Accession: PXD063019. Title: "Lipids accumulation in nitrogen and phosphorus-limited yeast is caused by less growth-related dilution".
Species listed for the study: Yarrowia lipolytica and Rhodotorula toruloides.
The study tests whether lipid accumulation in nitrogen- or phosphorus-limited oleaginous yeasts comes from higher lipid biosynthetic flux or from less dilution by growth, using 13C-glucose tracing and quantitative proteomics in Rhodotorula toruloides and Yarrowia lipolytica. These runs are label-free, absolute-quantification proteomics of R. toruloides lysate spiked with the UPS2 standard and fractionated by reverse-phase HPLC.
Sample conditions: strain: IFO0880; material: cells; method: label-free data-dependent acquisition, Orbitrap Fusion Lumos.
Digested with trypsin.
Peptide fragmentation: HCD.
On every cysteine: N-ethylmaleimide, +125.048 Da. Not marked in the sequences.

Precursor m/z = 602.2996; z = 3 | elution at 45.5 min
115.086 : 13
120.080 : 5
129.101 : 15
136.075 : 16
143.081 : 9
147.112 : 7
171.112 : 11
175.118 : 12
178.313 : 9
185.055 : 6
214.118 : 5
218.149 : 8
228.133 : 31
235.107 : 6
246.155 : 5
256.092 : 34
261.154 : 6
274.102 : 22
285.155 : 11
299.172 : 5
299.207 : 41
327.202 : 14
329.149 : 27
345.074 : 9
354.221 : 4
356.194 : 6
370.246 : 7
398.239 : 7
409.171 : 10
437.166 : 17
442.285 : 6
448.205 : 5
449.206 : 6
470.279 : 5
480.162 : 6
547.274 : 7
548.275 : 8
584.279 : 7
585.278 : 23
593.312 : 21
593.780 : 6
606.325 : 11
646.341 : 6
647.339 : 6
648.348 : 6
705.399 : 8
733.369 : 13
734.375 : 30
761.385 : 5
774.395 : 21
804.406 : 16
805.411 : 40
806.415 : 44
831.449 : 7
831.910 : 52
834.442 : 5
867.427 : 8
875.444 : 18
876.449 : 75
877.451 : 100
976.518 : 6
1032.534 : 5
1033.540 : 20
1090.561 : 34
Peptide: AADGSNRGEIEVTIMNK
Probability correct: 0.90
Other contenders: n/a
Chemical formula: C73H125N23O28S; Mass error: -0.9 ppm; Intensity explained: 15%; Stretches of unproven order: G4-I10, T13-M15
Identified fragments: a2 at 115.086, y1-H2O at 129.101, b2 at 143.081, y1 at 147.112, y2 at 261.154, y5 at 606.325, y6 at 705.399, y14(2+) at 774.395, y15(2+) at 831.910, y7 at 834.442, y16(2+) at 867.427